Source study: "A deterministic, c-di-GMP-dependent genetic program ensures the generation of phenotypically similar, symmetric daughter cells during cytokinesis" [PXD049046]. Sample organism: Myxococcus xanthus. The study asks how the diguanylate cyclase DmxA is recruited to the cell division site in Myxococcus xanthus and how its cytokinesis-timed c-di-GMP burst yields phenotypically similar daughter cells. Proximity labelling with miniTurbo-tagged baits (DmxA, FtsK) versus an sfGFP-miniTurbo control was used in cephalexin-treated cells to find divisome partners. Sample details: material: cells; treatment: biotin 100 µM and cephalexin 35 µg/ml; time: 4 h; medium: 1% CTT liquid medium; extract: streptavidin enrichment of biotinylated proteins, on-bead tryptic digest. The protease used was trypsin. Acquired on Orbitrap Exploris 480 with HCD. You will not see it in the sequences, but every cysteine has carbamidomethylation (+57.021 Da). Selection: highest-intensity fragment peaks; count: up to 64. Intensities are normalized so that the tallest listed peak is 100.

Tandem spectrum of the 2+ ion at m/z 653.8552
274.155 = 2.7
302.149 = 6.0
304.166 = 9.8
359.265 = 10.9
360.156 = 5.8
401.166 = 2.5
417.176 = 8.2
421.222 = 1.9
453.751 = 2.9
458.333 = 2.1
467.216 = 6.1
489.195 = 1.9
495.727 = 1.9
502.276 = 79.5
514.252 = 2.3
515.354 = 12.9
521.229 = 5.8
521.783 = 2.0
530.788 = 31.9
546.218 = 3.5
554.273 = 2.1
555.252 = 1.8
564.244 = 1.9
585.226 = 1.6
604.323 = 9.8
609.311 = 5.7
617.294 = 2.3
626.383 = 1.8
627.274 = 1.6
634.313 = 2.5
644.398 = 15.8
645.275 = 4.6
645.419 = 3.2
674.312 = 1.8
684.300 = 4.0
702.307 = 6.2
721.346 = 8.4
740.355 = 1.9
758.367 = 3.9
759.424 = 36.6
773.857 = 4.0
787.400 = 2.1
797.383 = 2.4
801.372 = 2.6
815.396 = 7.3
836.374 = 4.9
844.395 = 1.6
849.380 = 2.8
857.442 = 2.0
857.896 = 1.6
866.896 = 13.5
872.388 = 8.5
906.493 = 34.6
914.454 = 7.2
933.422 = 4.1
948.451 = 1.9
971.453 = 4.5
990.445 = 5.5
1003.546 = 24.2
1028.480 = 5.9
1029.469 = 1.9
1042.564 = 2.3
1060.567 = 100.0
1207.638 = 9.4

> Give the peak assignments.
359.27 y3
458.33 y4
515.35 y5
644.40 y6
759.42 y7
906.49 y8
453.75 y8++
1003.55 y9
502.28 y9++
1060.57 y10
530.79 y10++
1207.64 y11
604.32 y11++
304.17 b3
849.38 b8
948.45 b9
626.38 y6-H2O
1042.56 y10-H2O
521.78 y10-H2O++
302.15 internal FGP
360.16 internal PFD
401.17 internal DEGV
417.18 internal GPFD
489.20 internal PFDE
546.22 internal PFDEG

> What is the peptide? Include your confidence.
- VFGPFDEGVIVK - 99%
Likely interfering peptide: DLWDRGEVGPDSLCWR/3 at m/z 654.30, with y3 521.23, y4 634.31, y5 721.35, y6 836.37, b7 872.39, y7 933.42, b8 971.45, y8 990.45, b9 1028.48